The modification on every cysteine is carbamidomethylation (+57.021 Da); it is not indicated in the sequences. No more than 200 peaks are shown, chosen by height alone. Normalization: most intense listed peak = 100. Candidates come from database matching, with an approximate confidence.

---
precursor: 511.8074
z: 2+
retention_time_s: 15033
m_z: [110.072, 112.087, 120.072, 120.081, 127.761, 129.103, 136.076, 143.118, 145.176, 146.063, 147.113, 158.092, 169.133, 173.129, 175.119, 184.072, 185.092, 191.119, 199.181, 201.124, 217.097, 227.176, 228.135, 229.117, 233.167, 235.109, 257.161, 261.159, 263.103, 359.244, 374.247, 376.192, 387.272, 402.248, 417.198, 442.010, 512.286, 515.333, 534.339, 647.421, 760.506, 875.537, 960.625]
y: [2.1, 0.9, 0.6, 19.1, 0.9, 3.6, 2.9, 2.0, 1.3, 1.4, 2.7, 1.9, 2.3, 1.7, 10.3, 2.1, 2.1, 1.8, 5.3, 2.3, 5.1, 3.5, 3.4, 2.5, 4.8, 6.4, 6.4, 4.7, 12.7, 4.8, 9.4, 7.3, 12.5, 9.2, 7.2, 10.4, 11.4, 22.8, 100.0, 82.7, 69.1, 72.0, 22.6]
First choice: FDLIFIVR [high]
Modified residues: none
Elemental formula: C51H79N11O11
Monoisotopic mass: 1021.5961 Da
Intensity explained: 78%
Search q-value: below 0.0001
Source protein: DNA replication licensing factor, putative (BN1205_037560, A0A0F7VB69)
Taxon: Toxoplasma gondii
Labelled peaks: 534.339 [y4]; 647.421 [y5]; 875.537 [y7]; 760.506 [y6]; 120.081 [imm(F)]; 263.103 [b2]; 387.272 [y3]; 175.119 [y1]; 374.247 [int LIF]; 376.192 [b3]; 235.109 [a2]; 257.161 [y2-NH3]; 199.181 [int LI-CO]; 233.167 [int IF-CO]; 261.159 [int IF]; 227.176 [int LI]; 229.117 [int DL]; 201.124 [int DL-CO]; 158.092 [y1-NH3]; 112.087 [imm(R-NH3)]

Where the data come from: Organisms in this study: Homo sapiens and Toxoplasma gondii RH. Conditions of this sample: strain: RH AP2XII-1 mAID / AP2XI-2 mAID; material: infected human foreskin fibroblast cells; genotype: AP2XII-1 and AP2XI-2 conditional double knockdown (auxin-inducible degron); treatment: indole-3-acetic acid (AP2 depletion); time: 48 h; medium: DMEM with 10% fetal bovine serum. The protein sample was treated with trypsin for digestion. The instrument in this experiment was Q Exactive HF.